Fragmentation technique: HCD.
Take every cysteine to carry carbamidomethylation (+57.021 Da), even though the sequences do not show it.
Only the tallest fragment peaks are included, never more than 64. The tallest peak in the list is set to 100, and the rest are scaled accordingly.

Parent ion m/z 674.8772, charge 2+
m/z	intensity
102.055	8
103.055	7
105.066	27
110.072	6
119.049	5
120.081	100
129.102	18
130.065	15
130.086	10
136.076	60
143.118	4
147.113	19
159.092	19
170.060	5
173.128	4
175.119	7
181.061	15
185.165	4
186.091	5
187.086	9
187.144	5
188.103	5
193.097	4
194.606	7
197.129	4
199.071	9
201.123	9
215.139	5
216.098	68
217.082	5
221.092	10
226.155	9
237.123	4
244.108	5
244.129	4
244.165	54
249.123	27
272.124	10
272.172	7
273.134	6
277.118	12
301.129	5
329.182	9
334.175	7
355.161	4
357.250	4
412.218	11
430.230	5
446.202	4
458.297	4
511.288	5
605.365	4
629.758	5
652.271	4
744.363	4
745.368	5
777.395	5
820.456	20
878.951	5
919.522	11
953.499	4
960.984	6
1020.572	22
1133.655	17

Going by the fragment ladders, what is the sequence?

With m/z 674.8772 and charge 2+, the precursor has a neutral mass of 1347.740 Da.

The y series is read from the C-terminus and starts from water plus a proton (19.018):
y1 147.113: +128.095 = K
y2 244.165: +97.052 = P
y3 357.250: +113.085 = L/I
y4 458.297: +101.047 = T
y5 605.365: +147.068 = F
y7 820.456: +215.091 = a gap consistent with N + T, or Q + S
y8 919.522: +99.066 = V
y9 1020.572: +101.050 = T
y10 1133.655: +113.083 = L/I
The gap from the last y ion to the whole peptide (MH+) is 215.09, which corresponds to a gap consistent with N + T, or Q + S

The b ladder begins at 1.007 (a proton) and is read from the N-terminus:
b2 216.098: +215.091 = a gap consistent with N + T, or Q + S
b3 329.182: +113.084 = L/I
b4 430.230: +101.048 = T

These steps get as far as {215.091}LTV{215.091}FTLPK, leaving the gaps open. I and L are not distinguished.

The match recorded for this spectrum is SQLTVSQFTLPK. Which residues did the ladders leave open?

215.091: SQ, 215.091 by calculation
215.091: SQ, 215.091 by calculation
Total: 1347.740 Da calculated, 1347.740 Da from the precursor.

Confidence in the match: 99%
Fragment matches: immonium F at 120.081, b2 at 216.098, y2 at 244.165, int FT at 249.123, y9 at 1020.572, y7 at 820.456, y1 at 147.113, y1-H2O at 129.102, y10 at 1133.655, b4-H2O at 412.218, y8 at 919.522, y1-NH3 at 130.086, y2-H2O at 226.155, b3 at 329.182, int TV at 201.123, b2-NH3 at 199.071, b4 at 430.230, int LT at 215.139, a2 at 188.103, int LT-CO at 187.144, b5-H2O at 511.288, int TV-CO at 173.128, y3 at 357.250, y4 at 458.297, int LT-H2O at 197.129, y5 at 605.365